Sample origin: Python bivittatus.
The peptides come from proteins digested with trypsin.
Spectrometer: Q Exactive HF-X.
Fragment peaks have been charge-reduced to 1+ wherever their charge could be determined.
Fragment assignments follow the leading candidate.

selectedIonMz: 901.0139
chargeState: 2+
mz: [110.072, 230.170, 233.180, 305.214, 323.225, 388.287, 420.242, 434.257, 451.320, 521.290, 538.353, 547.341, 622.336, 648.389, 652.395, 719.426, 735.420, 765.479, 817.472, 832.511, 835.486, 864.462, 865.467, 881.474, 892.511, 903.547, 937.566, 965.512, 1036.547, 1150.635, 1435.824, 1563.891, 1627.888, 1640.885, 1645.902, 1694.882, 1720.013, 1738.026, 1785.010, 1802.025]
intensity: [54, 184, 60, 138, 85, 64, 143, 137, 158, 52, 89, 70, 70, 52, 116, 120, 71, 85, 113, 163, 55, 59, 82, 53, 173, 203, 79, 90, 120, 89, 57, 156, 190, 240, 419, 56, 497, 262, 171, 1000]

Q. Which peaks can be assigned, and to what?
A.
451.320	y_1 +K(tmtpro)
538.353	y_2 +S
652.395	y_3 +N
765.479	y_4 +L
937.566	y_6 +TA
420.242	b_1 +(tmtpro)-D
521.290	b_2 +T
622.336	b_3 +T
735.420	b_4 +L
864.462	b_5 +E
965.512	b_6 +T
1036.547	b_7 +A
305.214	intact tag

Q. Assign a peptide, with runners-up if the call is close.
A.
- (tmtpro)-DTTLETALNSK(tmtpro) [99%]

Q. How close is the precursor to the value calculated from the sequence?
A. theoretical_mz=901.0136; error=+0.4 ppm.